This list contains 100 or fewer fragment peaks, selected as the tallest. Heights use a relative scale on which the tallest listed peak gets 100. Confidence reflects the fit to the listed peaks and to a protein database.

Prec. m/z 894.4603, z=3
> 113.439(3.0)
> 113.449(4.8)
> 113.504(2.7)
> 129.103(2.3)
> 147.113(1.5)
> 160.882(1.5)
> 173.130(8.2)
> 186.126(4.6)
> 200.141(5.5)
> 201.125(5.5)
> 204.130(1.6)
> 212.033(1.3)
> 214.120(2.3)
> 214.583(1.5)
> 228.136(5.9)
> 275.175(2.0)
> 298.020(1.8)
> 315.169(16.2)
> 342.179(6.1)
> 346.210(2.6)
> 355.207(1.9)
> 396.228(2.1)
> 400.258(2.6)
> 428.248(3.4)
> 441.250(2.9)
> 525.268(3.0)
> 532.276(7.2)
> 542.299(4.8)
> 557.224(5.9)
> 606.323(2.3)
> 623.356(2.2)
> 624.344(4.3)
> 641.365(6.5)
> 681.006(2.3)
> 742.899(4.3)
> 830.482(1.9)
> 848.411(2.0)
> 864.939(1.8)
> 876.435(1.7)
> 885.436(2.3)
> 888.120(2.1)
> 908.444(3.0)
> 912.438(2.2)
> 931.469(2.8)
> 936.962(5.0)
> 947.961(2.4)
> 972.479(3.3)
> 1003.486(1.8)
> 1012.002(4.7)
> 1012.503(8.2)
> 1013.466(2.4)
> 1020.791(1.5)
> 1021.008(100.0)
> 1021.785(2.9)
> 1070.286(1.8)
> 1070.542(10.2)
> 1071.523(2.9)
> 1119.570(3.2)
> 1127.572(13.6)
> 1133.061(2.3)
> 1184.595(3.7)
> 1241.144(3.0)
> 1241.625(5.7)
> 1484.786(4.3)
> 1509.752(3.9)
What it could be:
1) TVNINVPAGSEDGLNLRLNGDGEAGAK, probability 99%
Molecular formula: C111H185N35O42
Error: +6.5 ppm
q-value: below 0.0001
Protein's organism: Acididesulfobacillus acetoxydans
Peak identities: 1021.01 y(21)^2, 315.17 b(3), 1127.57 y(23)^2, 1070.54 y(22)^2, 173.13 a(2), 1012.50 y(21)-NH3^2, 532.28 y(6), 641.37 b(6), 342.18 int(NIN), 557.22 int(PAGSED), 228.14 int(NI), 201.13 b(2), 200.14 y(2)-H2O, 936.96 y(19)^2, 542.30 b(5), 1012.00 y(21)-H2O^2, 186.13 int(VN-CO), 1484.79 y(15), 742.90 y(15)^2, 624.34 b(6)-NH3, 428.25 b(4), 972.48 y(20)^2, 908.44 y(18)^2, 525.27 b(5)-NH3, 1241.14 y(25)^2, 441.25 int(VNIN), 931.47 y(10), 400.26 a(4), 346.21 y(4), 214.12 int(VN), 129.10 y(1)-H2O, 623.36 b(6)-H2O, 275.18 y(3), 864.94 y(17)^2, 147.11 y(1)

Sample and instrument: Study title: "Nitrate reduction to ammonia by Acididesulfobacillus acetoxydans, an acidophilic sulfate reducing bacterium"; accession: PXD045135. The material is from Acididesulfobacillus acetoxydans. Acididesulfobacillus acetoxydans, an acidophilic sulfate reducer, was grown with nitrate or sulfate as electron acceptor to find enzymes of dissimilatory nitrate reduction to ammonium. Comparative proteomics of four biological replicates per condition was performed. Conditions of this sample: strain: DSM 29876; material: cells; medium: anoxic basal medium with glycerol and yeast extract; time: mid-exponential phase; treatment: sulfate as electron acceptor (20 mM sulfate). The proteins had been digested by trypsin. Acquisition details: instrument Orbitrap Exploris 480, fragmentation HCD.